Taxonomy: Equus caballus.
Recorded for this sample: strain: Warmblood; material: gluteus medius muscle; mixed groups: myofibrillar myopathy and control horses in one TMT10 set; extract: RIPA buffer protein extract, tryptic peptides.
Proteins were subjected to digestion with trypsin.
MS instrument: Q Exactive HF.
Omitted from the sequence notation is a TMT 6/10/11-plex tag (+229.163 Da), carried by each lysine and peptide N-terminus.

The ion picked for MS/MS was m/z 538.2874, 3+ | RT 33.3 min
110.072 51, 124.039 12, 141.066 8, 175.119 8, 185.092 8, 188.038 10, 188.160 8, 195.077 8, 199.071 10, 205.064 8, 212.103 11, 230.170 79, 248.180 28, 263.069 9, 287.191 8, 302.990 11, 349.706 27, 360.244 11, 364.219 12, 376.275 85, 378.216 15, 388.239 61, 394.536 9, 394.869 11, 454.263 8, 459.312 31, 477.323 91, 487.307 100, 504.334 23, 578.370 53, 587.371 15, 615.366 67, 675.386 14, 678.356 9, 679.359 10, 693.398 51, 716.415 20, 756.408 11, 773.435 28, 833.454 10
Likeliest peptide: GTVQTGM(+15.99)DTTK
Certainty: 99%
Chemical formula: C61[13C]8H119N15[15N]2O24S | Precursor error: -8.7 ppm | Share of listed intensity explained: 72% | Bonds covered: 10 of 10 | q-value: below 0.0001 | Protein: Perilipin-4 (PLIN4, A0A3Q2LFC7) | Neutral mass: 1611.840 Da
Matched peaks: 376.28 is y1, 477.32 is y2, 578.37 is y3, 693.40 is y4, 287.19 is b1, 388.24 is b2, 487.31 is b3, 615.37 is b4, 716.42 is b5, 773.44 is b6, 675.39 is y4-H2O, 833.45 is y6-CH4SO, 756.41 is b6-NH3, 360.24 is a2, 459.31 is a3, 587.37 is a4, 205.06 is int(GM(+15.99)), 263.07 is int(M(+15.99)D), 230.17 is cleaved tag